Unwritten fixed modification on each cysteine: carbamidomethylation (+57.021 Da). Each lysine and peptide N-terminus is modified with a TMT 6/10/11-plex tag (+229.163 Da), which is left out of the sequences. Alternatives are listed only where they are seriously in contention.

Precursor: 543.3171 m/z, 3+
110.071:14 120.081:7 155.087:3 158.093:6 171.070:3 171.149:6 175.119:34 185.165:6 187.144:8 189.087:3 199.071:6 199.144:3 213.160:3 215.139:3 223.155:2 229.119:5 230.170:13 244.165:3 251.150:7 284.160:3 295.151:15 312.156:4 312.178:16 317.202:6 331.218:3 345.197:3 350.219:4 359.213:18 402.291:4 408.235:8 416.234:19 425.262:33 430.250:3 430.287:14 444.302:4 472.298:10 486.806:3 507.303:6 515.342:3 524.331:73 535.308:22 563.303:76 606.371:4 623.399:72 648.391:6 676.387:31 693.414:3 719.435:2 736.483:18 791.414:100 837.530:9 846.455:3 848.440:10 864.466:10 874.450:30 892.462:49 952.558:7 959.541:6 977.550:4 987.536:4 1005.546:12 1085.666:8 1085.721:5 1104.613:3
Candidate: EGFLDTLVVLHR
Match confidence: confident
Modified residues: only the fixed ones
Calculated monoisotopic mass: 1626.9296 Da
Mass error: -0.1 ppm
Share of listed intensity explained: 87%
Measured neutral mass: 1626.929 Da
Order not shown by the fragments: none
Annotation:
immonium H: 110.071
immonium F: 120.081
y1-NH3: 158.093
internal-VV-CO: 171.149
y1: 175.119
internal-LV-CO: 185.165
internal-TL-CO: 187.144
internal-VV: 199.144
internal-LV: 213.160
internal-TL: 215.139
internal-LH-CO: 223.155
internal-LD: 229.119
whole tag: 230.170
internal-LH: 251.150
y2-NH3: 295.151
y2: 312.178
a1: 331.218
internal-VLH: 350.219
b1: 359.213
y3-NH3: 408.235
b2: 416.234
y3: 425.262
y4-NH3: 507.303
y4: 524.331
a3: 535.308
b3: 563.303
y5-NH3: 606.371
y5: 623.399
a4: 648.391
b4: 676.387
y6: 736.483
b5: 791.414
y7: 837.530
a6: 864.466
b6-H2O: 874.450
b6: 892.462
y8: 952.558
a7: 977.550
b7-H2O: 987.536
b7: 1005.546
b8: 1104.613

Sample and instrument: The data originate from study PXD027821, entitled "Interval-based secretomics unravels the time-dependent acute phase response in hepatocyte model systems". The sample originates from Homo sapiens. Cleaved with trypsin. Recorded on Q Exactive.